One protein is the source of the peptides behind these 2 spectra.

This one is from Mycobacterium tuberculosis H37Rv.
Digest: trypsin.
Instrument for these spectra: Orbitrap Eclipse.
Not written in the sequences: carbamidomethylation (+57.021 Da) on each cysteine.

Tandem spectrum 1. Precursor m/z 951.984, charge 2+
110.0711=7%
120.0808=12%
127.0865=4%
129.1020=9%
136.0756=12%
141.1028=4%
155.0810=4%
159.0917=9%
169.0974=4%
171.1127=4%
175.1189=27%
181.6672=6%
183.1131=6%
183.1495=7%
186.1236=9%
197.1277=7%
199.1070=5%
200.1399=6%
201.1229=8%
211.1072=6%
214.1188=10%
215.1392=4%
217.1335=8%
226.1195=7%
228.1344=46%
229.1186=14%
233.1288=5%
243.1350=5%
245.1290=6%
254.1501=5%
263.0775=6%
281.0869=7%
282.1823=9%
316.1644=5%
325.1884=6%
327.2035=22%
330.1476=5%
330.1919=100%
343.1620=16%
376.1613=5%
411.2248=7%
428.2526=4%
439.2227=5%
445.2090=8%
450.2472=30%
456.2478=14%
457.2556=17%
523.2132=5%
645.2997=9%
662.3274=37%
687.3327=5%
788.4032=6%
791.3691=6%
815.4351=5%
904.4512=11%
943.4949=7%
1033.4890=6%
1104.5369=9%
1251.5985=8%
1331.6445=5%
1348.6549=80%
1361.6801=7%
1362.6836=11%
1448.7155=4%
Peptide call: INVEVPFAELEPDFQR
Estimated probability: 0.99
Annotation:
ion	m/z
F immonium	120.0808
y1	175.1189
internal NV-CO	186.1236
internal VP	197.1277
a2	200.1399
internal VE-CO	201.1229
b2-NH3	211.1072
internal NV	214.1188
internal EL-CO	215.1392
internal PF-CO	217.1335
b2	228.1344
internal VE	229.1186
internal EL	243.1350
internal PF	245.1290
internal PFA	316.1644
b3	327.2035
internal NVE	343.1620
a4	428.2526
b4-NH3	439.2227
internal PFAE	445.2090
y3	450.2472
b4	456.2478
y5-NH3	645.2997
y5	662.3274
internal PFAELE	687.3327
y6	791.3691
y7	904.4512
y8	1033.4890
y9	1104.5369
y10	1251.5985
y11	1348.6549

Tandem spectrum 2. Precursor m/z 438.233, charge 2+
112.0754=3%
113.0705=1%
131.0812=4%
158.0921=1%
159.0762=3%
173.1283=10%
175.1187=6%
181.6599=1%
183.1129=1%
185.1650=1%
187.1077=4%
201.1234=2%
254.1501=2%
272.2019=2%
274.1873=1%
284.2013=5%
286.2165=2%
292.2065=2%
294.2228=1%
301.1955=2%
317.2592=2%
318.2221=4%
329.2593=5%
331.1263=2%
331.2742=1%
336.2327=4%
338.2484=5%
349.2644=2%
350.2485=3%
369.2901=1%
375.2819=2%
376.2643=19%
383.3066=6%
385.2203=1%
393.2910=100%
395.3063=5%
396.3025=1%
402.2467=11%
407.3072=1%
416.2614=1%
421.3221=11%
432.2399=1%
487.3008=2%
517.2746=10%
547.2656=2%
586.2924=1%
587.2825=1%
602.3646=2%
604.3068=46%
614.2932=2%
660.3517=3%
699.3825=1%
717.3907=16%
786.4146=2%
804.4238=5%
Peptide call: ASLSDQVR
Estimated probability: 0.99
Annotation:
ion	m/z
a2	131.0812
y1-NH3	158.0921
b2	159.0762
y1	175.1187
b3-H2O	254.1501
y2	274.1873
internal SDQ	331.1263
y3-NH3	385.2203
y3	402.2467
y4	517.2746
y5-H2O	586.2924
y5-NH3	587.2825
y5	604.3068
y6-H2O	699.3825
y6	717.3907
y7-H2O	786.4146
y7	804.4238

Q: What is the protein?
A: Trigger factor (tig, P9WG55).

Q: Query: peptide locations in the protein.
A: INVEVPFAELEPDFQR (15-30), ASLSDQVR (264-271).

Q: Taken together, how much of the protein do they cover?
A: Out of 466 residues, 24; that is 5%.